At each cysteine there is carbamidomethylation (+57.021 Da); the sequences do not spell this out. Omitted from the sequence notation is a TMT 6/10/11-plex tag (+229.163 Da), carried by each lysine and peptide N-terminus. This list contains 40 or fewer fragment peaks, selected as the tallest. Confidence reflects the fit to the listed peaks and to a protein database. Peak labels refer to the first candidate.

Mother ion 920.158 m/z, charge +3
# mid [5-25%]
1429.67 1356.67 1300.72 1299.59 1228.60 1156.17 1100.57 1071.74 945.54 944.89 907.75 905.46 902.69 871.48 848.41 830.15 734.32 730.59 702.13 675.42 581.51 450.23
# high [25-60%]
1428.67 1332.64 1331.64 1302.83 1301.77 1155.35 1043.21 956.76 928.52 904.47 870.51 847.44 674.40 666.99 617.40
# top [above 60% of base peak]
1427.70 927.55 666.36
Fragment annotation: y4 (617.40), y5 +G (674.40), y7 +PV (870.51), y8 +G (927.55), y10^2 +PH (581.51), y12 +P(+15.99)G (1331.64), y12^2 (666.36), y13^2 +A (702.13), y14^2 +G (730.59), y17^2 +GAA (830.15), y20^2 +GPV (956.76), y24^2 (1155.35), b2 +GY (450.23), b5 +P(+15.99)GN (734.32), b6 +I (847.44), b7 +G (904.47), b9 +PV (1100.57), b11 +GA (1228.60), b12 +A (1299.59), b13 +G (1356.67), b14 +A (1427.70), b19^2 (944.89), b21^2 +PV (1043.21), b22^2 +G (1071.74), y5 iso1 (675.42), b6 iso1 (848.41), y7 iso1 (871.48), b7 iso1 (905.46), y8 iso1 (928.52), y12 iso1 (1332.64), b14 iso1 (1428.67)
Plausible peptides:
* GYP(+15.99)GNIGPVGAAGAP(+15.99)GPHGPVGP(+15.99)AGK - 70%

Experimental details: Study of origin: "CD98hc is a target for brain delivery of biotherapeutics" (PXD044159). The material is from Homo sapiens. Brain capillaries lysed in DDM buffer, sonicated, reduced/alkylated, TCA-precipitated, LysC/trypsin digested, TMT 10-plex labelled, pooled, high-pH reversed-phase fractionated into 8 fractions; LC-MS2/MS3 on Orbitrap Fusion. The enzyme used for digestion was trypsin. MS/MS on Orbitrap Fusion, fragmentation by CID. Low-resolution MS/MS; allow 0.5 m/z on fragment masses.